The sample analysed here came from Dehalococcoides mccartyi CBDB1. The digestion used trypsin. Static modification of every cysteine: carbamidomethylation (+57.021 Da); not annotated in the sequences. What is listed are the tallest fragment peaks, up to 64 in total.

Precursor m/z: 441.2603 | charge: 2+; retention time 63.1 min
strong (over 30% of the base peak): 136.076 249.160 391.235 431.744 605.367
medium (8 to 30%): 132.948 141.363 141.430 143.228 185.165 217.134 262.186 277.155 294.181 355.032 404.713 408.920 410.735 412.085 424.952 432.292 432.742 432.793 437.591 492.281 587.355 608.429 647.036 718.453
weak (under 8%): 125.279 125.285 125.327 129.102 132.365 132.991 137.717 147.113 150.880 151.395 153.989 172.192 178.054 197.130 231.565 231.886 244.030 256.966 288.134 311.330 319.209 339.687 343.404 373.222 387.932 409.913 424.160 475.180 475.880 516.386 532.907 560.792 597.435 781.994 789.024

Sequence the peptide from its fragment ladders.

Precursor at m/z 441.2603 and 2+, hence neutral mass 880.506 Da.

From the C-terminus, the y series, with water plus one proton (19.018) as its origin:
y1 147.113: +128.095 = K
y2 294.181: +147.068 = F
y3 391.235: +97.054 = P
y4 492.281: +101.046 = T
y5 605.367: +113.086 = L/I
y6 718.453: +113.086 = L/I
Whole peptide (MH+) minus the last y ion: 163.06 = Y

With a calculated mass of 880.506 Da, YILTPFK is the matched peptide. The steps do not tell L from I, so the letters chosen there are not shown by the ladders.

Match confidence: high, 99%
Marked peaks: y1-H2O (129.102) | Imm-Y (136.076) | y1 (147.113) | a2 (249.160) | b2 (277.155) | y2 (294.181) | y3-H2O (373.222) | y3 (391.235) | parent-NH3²⁺ (432.742) | y4 (492.281) | y5-H2O (587.355) | y5 (605.367) | y6 (718.453)